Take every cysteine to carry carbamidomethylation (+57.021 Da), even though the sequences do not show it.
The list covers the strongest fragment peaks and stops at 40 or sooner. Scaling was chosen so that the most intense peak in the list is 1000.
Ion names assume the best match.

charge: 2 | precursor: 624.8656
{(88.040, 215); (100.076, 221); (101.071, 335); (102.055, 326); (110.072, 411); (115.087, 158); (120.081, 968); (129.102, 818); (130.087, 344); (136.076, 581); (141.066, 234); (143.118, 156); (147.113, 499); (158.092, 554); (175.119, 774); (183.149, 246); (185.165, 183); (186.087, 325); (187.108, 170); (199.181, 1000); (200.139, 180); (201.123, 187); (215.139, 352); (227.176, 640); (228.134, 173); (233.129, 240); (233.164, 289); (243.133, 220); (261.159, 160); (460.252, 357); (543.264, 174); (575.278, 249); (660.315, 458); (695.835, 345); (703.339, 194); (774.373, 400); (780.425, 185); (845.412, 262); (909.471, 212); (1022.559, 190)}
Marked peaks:
imm Q: 101.071
imm E: 102.055
y1-H2O: 129.102
y1-NH3: 130.087
imm Y: 136.076
y1: 147.113
a2: 199.181
b2: 227.176
y7: 780.425
y8: 909.471
y9: 1022.559
Peptide matches:
- LLIETQVAAYK | 90%
Modifications: none
Theoretical neutral mass: 1247.7125 Da
Mass error: +3.3 ppm
Explained intensity: 37%
Bonds covered: 4 of 10
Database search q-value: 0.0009
Source protein: Fatty-acid and retinol-binding protein 1 (far-3, Q19478)
Position in protein: 139-149
Taxon: Caenorhabditis elegans
Observed mass: 1247.717 Da

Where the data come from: Species listed for the study: Caenorhabditis elegans and Homo sapiens. enzyme=trypsin. Instrument used: Q Exactive HF. Fragmentation used: HCD.